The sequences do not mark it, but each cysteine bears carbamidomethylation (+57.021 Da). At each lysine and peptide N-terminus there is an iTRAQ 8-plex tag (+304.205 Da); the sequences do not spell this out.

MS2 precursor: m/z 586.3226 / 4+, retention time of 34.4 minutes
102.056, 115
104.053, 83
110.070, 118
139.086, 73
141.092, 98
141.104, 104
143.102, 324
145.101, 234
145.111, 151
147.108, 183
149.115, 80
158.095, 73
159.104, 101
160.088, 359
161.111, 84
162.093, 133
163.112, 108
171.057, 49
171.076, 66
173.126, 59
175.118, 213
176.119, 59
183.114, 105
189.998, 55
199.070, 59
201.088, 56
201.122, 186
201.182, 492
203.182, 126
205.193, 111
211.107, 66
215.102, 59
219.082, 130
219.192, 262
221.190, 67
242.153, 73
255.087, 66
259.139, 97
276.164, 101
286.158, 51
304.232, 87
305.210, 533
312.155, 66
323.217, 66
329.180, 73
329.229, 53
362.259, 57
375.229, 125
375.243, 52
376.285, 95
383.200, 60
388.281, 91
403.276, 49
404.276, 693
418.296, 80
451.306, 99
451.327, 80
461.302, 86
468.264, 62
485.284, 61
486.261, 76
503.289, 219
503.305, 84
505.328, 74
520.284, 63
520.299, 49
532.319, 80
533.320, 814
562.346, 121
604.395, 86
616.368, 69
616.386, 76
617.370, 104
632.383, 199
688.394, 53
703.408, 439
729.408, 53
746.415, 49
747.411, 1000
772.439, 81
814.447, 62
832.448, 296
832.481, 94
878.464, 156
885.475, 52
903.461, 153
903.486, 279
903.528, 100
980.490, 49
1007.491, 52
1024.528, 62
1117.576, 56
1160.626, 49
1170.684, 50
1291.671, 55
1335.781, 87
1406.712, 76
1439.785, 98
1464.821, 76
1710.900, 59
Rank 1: VEVDMEKAESLQVTR
ID confidence: 0.99
Alternatives: none in contention
Share of listed intensity explained: 51% | Backbone bonds with an ion: 14 of 14 | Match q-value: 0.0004 | Taxon: Mus musculus | Measured neutral mass: 2341.261 Da
Fragment ions: 104.053 -> Imm-M; 158.095 -> y1-17; 173.126 -> internal-SL-28; 175.118 -> y1; 201.122 -> internal-SL; 215.102 -> internal-VD; 259.139 -> y2-17; 276.164 -> y2; 305.210 -> whole tag; 329.180 -> internal-SLQ; 375.229 -> y3; 376.285 -> a1; 404.276 -> b1; 485.284 -> y4-18; 486.261 -> y4-17; 503.289 -> y4; 505.328 -> a2; 533.320 -> b2; 562.346 -> internal-EK; 604.395 -> a3; 616.386 -> y5; 632.383 -> b3; 703.408 -> y6; 729.408 -> b4-18; 747.411 -> b4; 814.447 -> y7-18; 832.448 -> y7; 878.464 -> b5; 885.475 -> y8-18; 903.486 -> y8; 1007.491 -> b6; 1335.781 -> y9; 1439.785 -> b7; 1464.821 -> y10; 1710.900 -> y12

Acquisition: Sample source (organism): Mus musculus. Recorded for this sample: material: cultured fibroblast cells; time: 24 h treatment; medium: DMEM with 10% fetal bovine serum; mixed in run: normal NIH-3T3 and Ras-transformed NIH-3T3 cells treated with vehicle (DMSO), geldanamycin, PU-H71 or pochoxime A. Enzyme: trypsin. Measurements were performed with TripleTOF 5600 as the instrument.